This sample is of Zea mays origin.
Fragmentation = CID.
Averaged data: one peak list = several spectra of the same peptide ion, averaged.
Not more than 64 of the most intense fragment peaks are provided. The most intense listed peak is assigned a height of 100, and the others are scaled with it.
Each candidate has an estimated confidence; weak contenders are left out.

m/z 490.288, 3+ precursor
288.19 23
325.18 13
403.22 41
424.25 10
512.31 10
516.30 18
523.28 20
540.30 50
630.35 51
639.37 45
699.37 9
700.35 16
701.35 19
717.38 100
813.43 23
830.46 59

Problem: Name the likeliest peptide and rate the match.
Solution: SKPNLVLSNIDLR (0.99)

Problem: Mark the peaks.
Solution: 288.19 (y2), 403.22 (y3), 516.30 (y4), 630.35 (y5), 717.38 (y6), 830.46 (y7), 540.30 (b5), 639.37 (b6), 699.37 (y6-H2O), 700.35 (y6-NH3), 813.43 (y7-NH3), 523.28 (b5-NH3), 512.31 (a5), 325.18 (int. PNL), 424.25 (int. PNLV)